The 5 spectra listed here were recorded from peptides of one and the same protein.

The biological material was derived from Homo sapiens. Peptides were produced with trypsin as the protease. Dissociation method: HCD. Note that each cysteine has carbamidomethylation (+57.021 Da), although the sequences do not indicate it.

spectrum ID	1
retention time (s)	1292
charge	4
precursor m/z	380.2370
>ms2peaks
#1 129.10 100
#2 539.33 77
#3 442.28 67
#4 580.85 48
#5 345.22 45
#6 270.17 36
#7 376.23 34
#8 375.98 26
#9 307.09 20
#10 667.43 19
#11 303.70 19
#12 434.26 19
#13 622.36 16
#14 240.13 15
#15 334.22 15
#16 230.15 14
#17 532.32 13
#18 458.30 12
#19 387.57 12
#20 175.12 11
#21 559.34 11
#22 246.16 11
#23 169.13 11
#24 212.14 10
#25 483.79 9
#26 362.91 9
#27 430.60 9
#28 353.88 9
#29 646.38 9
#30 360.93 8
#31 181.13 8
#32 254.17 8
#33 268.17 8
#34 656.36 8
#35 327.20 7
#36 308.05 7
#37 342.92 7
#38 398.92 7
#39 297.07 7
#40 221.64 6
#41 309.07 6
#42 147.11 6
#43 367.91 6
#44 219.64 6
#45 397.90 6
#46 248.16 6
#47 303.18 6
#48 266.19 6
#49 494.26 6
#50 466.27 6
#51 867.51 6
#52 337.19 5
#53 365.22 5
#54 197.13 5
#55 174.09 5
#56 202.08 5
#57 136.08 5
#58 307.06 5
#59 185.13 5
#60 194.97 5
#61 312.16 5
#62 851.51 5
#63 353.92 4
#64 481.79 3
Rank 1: KTKPPVAEKPPVAR - secure, 99%
Ion assignments:
- 169.13: internal-PV-CO
- 175.12: y1
- 197.13: internal-PV
- 212.14: b2-H2O
- 219.64: b4-NH3^2
- 221.64: y4^2
- 230.15: b2
- 246.16: y2
- 268.17: b5-NH3^2
- 270.17: y5^2
- 327.20: b9^3
- 334.22: y6^2
- 365.22: internal-PPVA
- 375.98: precursor-NH3^4
- 376.23: precursor-NH3^4 13C
- 387.57: y11^3
- 434.26: y8^2
- 442.28: y4
- 481.79: b9-NH3^2
- 483.79: y9^2
- 494.26: internal-PPVAE
- 532.32: y10^2
- 539.33: y5
- 580.85: y11^2
- 622.36: internal-PPVAEK
- 667.43: y6
- 851.51: b8
- 867.51: y8

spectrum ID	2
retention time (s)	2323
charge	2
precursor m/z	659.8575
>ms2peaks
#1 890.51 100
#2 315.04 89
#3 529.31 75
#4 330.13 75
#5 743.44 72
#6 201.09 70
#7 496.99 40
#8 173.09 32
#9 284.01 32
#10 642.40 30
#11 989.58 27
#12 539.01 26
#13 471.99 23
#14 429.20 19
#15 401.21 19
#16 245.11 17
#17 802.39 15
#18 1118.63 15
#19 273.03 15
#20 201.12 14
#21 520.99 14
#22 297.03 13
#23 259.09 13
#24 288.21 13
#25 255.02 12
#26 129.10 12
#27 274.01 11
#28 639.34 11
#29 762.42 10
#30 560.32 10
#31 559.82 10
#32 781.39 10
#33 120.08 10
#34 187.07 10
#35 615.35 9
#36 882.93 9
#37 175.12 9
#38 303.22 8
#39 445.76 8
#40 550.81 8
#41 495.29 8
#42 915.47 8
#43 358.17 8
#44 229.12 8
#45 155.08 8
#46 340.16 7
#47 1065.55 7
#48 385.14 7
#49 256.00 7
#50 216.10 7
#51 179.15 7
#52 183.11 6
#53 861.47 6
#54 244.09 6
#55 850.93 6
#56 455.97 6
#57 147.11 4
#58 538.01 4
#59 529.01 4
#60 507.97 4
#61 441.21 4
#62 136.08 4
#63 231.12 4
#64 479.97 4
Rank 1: AEEVFTLPERK - secure, 99%
Ion assignments:
- 120.08: immonium F
- 129.10: y1-H2O
- 147.11: y1
- 173.09: a2
- 201.09: b2
- 201.12: internal-EV-CO
- 229.12: internal-EV
- 259.09: internal-EE
- 303.22: y2
- 330.13: b3
- 429.20: b4
- 445.76: y7^2
- 495.29: y8^2
- 529.31: y4
- 550.81: y9-H2O^2
- 559.82: y9^2
- 560.32: y9^2 13C
- 642.40: y5
- 743.44: y6
- 890.51: y7
- 989.58: y8
- 1118.63: y9

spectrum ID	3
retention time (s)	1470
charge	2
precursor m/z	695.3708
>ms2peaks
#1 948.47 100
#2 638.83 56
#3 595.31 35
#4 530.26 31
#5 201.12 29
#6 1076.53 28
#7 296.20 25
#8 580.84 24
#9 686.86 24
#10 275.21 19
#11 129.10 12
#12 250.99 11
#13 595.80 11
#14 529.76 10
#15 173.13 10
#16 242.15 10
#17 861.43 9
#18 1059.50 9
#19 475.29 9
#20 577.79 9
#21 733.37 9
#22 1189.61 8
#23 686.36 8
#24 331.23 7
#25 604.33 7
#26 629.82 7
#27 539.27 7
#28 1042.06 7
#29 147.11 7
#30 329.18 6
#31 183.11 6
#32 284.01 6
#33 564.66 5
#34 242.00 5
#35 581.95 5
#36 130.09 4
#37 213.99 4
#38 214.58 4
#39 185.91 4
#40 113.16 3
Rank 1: ISLQSQEEAEKK - secure, 99%
Ion assignments:
- 129.10: y1-H2O
- 130.09: y1-NH3
- 147.11: y1
- 173.13: a2
- 183.11: b2-H2O
- 201.12: b2
- 242.15: internal-LQ
- 275.21: y2
- 296.20: b3-H2O
- 329.18: internal-SLQ
- 475.29: y4
- 529.76: y9-H2O^2
- 530.26: y9-NH3^2
- 595.31: y10^2
- 604.33: y5
- 629.82: y11-H2O^2
- 638.83: y11^2
- 686.36: precursor-H2O^2
- 686.86: precursor-NH3^2
- 733.37: y6
- 861.43: y7
- 948.47: y8
- 1059.50: y9-NH3
- 1076.53: y9
- 1189.61: y10

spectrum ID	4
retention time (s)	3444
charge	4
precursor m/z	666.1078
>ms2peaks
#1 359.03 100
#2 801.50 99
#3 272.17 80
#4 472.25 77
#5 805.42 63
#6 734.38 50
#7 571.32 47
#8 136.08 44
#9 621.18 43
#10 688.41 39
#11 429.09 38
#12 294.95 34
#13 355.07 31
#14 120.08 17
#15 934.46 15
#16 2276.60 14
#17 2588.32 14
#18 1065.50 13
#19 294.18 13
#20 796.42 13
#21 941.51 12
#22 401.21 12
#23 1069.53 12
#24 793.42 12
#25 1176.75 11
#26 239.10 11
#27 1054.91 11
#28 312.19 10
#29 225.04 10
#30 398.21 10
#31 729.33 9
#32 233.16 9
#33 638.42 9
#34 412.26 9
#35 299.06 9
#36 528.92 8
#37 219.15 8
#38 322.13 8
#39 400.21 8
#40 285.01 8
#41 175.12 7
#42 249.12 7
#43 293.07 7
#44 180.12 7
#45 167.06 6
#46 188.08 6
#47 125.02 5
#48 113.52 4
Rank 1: KPSVLYLPLTSPTAQMEAYVAEPR - secure, 99%
Ion assignments:
- 136.08: immonium Y
- 175.12: y1
- 272.17: y2
- 294.18: internal-PLT-H2O
- 312.19: internal-PLT
- 398.21: internal-PTAQ
- 401.21: y3
- 412.26: b4
- 472.25: y4
- 571.32: y5
- 688.41: b6
- 734.38: y6
- 801.50: b7
- 805.42: y7
- 934.46: y8
- 1065.50: y9

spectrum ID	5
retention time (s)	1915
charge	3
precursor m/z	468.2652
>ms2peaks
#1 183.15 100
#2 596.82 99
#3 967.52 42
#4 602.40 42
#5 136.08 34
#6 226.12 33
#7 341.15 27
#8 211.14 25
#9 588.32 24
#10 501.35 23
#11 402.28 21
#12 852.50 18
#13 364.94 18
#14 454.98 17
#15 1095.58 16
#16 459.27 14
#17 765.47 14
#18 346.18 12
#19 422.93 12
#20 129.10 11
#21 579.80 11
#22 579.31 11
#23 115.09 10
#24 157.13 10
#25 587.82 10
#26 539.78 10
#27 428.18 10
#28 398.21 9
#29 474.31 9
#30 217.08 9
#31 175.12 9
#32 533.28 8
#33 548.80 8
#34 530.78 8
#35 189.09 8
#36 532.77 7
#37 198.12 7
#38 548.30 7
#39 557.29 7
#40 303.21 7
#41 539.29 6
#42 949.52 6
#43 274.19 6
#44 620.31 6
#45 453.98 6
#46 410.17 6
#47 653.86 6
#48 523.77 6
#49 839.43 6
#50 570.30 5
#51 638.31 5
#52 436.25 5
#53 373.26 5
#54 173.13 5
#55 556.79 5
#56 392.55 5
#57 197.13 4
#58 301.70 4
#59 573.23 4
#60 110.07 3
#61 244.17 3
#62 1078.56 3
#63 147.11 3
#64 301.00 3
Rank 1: PLPQDSYTVVRK - secure, 99%
Ion assignments:
- 129.10: y1-H2O
- 136.08: immonium Y
- 147.11: y1
- 183.15: a2
- 198.12: internal-PQ-CO
- 211.14: b2
- 226.12: internal-PQ
- 301.70: y5^2
- 303.21: y2
- 341.15: internal-PQD
- 398.21: y10^3
- 402.28: y3
- 428.18: internal-PQDS
- 436.25: b4
- 501.35: y4
- 533.28: b5-H2O
- 539.29: y9-H2O^2
- 539.78: y9-NH3^2
- 548.30: y9^2
- 548.80: y9^2 13C
- 587.82: y10-H2O^2
- 596.82: y10^2
- 602.40: y5
- 620.31: b6-H2O
- 638.31: b6
- 765.47: y6
- 852.50: y7
- 949.52: y8-H2O
- 967.52: y8
- 1078.56: y9-NH3
- 1095.58: y9

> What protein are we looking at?
NHS-like protein 2 (NHSL2, Q5HYW2).

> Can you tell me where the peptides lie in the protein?
AEEVFTLPERK (856-866), KTKPPVAEKPPVAR (866-879), PLPQDSYTVVRK (915-926), ISLQSQEEAEKK (985-996), KPSVLYLPLTSPTAQMEAYVAEPR (1007-1030).

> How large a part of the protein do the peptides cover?
Covered residues: 72/1225 (6%).